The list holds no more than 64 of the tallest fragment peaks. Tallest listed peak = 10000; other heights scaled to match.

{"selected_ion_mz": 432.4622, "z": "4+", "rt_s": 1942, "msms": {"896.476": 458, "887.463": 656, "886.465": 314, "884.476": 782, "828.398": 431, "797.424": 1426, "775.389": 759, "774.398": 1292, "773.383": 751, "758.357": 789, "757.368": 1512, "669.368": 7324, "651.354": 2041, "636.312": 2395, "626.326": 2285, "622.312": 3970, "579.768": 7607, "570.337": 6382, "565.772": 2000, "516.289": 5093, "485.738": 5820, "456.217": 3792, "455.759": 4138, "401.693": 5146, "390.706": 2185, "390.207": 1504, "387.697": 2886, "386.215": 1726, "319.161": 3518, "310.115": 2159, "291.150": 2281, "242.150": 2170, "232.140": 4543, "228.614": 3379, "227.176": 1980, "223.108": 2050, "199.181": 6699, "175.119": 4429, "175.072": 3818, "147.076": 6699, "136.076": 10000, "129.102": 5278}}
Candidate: MRRDGWPAMGIHGDK - near certain
Molecular formula: C73H115N25O20S2
Calculated monoisotopic mass: 1725.8192 Da
Precursor mass error: +0.3 ppm
From protein: Probable ATP-dependent RNA helicase DDX5 (Ddx5, Q61656)
Position in protein: 361-375
Order not shown by the fragments: M1-W6, G13-K15
Annotation:
* 319.161 = y3
* 456.217 = y4
* 228.614 = y4²⁺
* 626.326 = y6
* 757.368 = y7
* 828.398 = y8
* 401.693 = b6²⁺
* 485.738 = b8²⁺
* 579.768 = b10²⁺
* 636.312 = b11²⁺
* 129.102 = y1-H2O
* 310.115 = HGD internal

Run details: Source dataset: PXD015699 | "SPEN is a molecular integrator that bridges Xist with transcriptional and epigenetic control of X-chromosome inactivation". Sample source (organism): Mus musculus. Experimental condition: material: nuclear extract; extract: GFP-trap immunoprecipitate. Cleavage enzyme: trypsin. Instrument and fragmentation method: Q Exactive HF-X, HCD.